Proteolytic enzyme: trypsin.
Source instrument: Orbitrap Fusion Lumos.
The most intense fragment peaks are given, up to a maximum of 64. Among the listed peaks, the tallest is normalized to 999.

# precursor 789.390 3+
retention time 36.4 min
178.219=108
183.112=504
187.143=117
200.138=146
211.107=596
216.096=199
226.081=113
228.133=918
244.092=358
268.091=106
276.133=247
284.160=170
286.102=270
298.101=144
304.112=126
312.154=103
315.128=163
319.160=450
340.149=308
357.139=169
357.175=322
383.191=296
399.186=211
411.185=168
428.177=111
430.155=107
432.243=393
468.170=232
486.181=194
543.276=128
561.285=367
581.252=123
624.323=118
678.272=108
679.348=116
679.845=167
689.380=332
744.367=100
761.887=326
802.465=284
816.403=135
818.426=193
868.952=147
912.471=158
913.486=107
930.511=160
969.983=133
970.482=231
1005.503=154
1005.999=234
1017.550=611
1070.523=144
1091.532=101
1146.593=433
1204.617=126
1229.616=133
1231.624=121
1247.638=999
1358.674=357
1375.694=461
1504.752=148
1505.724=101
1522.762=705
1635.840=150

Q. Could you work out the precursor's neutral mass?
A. Computed: 2365.148 Da. Method: (m/z − 1.00728) × 3.

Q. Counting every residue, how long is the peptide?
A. Number of residues: 21.

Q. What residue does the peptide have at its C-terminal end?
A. The residue is lysine (K).

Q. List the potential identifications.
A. LNEADSTIFQTESQLKELGDK
Match confidence: 99%

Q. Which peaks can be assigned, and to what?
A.
m/z 319.160: y3
m/z 432.243: y4
m/z 561.285: y5
m/z 689.380: y6
m/z 802.465: y7
m/z 930.511: y8
m/z 1017.550: y9
m/z 1146.593: y10
m/z 1247.638: y11
m/z 624.323: y11^2
m/z 1375.694: y12
m/z 1522.762: y13
m/z 761.887: y13^2
m/z 1635.840: y14
m/z 818.426: y14^2
m/z 868.952: y15^2
m/z 912.471: y16^2
m/z 969.983: y17^2
m/z 1005.503: y18^2
m/z 228.133: b2
m/z 357.175: b3
m/z 543.276: y5-18
m/z 913.486: y8-17
m/z 1358.674: y12-17
m/z 679.348: y12-18^2
m/z 679.845: y12-17^2
m/z 1504.752: y13-18
m/z 1505.724: y13-17
m/z 211.107: b2-17
m/z 340.149: b3-17
m/z 411.185: b4-17
m/z 200.138: a2
m/z 216.096: internal SQ
m/z 226.081: internal NE-18
m/z 244.092: internal NE
m/z 276.133: internal FQ
m/z 286.102: internal DST-18
m/z 304.112: internal DST
m/z 315.128: internal NEA
m/z 430.155: internal NEAD
m/z 970.482: y17^2 iso1
m/z 1005.999: y18^2 iso1

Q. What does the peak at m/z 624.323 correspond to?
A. m/z 624.323 is labelled y11^2, which refers to the last 11 residues (TESQLKELGDK), charge 2+.

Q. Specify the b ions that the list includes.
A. b2 and b3.

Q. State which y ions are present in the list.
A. y3, y4, y5, y6, y7, y8, y9, y10, y11, y12, y13, y14, y15, y16, y17 and y18.

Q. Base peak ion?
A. mz=1247.638; ion=y11; description=the last 11 residues (TESQLKELGDK), charge 1+